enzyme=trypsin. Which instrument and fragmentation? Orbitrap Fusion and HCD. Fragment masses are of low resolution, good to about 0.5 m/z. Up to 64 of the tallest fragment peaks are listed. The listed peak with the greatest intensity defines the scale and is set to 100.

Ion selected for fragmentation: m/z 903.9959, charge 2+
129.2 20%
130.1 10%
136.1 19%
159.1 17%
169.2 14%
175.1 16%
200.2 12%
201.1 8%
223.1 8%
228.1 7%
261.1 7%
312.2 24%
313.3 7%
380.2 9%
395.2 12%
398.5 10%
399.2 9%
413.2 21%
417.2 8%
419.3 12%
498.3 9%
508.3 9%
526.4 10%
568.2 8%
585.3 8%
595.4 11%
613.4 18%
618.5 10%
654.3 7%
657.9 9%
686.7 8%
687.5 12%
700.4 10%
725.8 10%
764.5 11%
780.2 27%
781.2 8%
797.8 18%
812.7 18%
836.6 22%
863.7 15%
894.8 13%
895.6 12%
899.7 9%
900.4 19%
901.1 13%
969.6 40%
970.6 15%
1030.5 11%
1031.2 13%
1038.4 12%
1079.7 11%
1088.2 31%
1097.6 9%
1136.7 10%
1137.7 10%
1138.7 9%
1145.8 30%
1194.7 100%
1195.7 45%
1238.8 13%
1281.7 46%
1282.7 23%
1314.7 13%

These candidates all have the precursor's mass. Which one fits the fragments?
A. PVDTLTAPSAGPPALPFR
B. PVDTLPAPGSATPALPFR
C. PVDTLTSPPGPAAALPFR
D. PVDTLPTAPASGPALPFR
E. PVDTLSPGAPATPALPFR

The answer is PVDTLSPGAPATPALPFR, option E. Matching b and y ions: 8 for A, 8 for B, 8 for C, 7 for D and 11 for E.

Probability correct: 0.99
Peak assignments: 169.2 a2, 175.1 y1, 312.2 b3, 395.2 b4-H2O, 413.2 b4, 419.3 y3, 498.3 a5, 508.3 b5-H2O, 526.4 b5, 595.4 b6-H2O, 613.4 b6, 700.4 y6, 969.6 y9, 970.6 y9+i, 1097.6 y11, 1194.7 y12, 1195.7 y12+i, 1281.7 y13, 1282.7 y13+i